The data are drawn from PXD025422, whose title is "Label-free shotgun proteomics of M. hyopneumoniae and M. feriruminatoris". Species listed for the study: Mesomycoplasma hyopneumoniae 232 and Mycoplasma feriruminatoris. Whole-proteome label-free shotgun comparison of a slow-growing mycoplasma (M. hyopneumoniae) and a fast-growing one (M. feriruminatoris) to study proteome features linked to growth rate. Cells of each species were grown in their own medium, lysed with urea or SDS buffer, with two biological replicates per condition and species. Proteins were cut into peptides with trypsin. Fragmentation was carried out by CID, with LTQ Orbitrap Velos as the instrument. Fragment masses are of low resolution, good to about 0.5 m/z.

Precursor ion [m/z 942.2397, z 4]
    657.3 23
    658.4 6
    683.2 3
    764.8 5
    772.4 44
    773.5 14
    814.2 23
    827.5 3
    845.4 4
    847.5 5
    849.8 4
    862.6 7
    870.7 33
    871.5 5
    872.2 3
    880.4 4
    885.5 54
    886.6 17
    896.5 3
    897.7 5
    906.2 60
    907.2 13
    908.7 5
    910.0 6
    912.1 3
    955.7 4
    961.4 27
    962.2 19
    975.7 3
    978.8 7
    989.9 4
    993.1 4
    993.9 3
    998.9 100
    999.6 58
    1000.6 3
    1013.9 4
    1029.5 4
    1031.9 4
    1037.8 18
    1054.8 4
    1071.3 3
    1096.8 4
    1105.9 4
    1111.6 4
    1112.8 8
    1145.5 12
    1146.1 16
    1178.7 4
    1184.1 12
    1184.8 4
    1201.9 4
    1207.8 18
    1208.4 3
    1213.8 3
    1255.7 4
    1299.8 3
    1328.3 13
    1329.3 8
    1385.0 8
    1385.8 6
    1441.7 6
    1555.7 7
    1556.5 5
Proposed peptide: VHQILDNKPGYVYVLAPNSTSENDIILDPQVDAK (secure, 99%)
Mods: none
Chemical formula: C168H265N43O55
Share of listed intensity explained: 61%
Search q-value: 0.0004
Protein: Lipoprotein (mhp377, Q600S7)
Protein positions: 441-474
Species: Mesomycoplasma hyopneumoniae
Observed mass: 3764.930 Da
Stretches of unproven order: V1-V14, P17-T20, S21-E22, N23-D24, P29-V31
Peaks accounted for: b27^3 or y9 998.9 | b16^2 906.2 | y8 885.5 | y7 772.4 | b15^2 870.7 | b26^3 961.4 | b14^2 814.2 | y6 657.3 | b33^3 1207.8 | y8+i 886.6 | y7+i 773.5 | b24^2 1328.3 | b32^3 1184.1 | b31^3 1145.5 | b25^2 1385.0 | y6+i 658.4 | b20^2 1105.9 | y10 1111.6 | b22^2 1213.8